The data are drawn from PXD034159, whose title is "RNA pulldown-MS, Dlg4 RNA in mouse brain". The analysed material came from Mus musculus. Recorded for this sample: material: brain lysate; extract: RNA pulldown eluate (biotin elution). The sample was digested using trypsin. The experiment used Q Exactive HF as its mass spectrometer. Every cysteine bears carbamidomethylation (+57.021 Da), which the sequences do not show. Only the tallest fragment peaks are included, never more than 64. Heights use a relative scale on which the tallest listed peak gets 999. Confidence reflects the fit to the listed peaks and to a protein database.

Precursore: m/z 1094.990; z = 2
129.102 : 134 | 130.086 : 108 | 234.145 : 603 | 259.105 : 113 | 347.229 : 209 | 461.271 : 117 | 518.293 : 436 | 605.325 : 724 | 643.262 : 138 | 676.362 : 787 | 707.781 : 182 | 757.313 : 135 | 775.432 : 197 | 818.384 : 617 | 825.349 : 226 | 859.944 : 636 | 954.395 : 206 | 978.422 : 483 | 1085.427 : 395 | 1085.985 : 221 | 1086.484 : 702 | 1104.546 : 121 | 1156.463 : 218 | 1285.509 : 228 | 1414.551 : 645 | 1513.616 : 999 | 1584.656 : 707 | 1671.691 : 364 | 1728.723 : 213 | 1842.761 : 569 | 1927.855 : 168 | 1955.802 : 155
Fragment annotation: 234.145 (y2) | 347.229 (y3) | 461.271 (y4) | 518.293 (y5) | 605.325 (y6) | 676.362 (y7) | 775.432 (y8) | 1104.546 (y11) | 818.384 (y15(2+)) | 825.349 (b7) | 954.395 (b8) | 1085.427 (b9) | 1156.463 (b10) | 1285.509 (b11) | 643.262 (b11(2+)) | 1414.551 (b12) | 707.781 (b12(2+)) | 1513.616 (b13) | 757.313 (b13(2+)) | 1584.656 (b14) | 1671.691 (b15) | 1728.723 (b16) | 1842.761 (b17) | 978.422 (b18(2+)) | 129.102 (y1-18) | 130.086 (y1-17) | 1085.985 (parent-18(2+)) | 1086.484 (parent-17(2+)) | 259.105 (internal-SGN)
Best hit: (pyro)-QAQQDRDEMAEEVASGNLSK - secure
Elemental formula: C87H141N27O37S
Calculated mass: 2187.9702 Da
Share of listed intensity explained: 92%
Cleavages seen: 13 of 19
Protein: Myosin-14 (Myh14, Q6URW6)
Location: 1726-1745
Taxon: Mus musculus
Measured neutral mass: 2187.965 Da
Order taken from the database: Q1-D5, R6-D7, S19-K20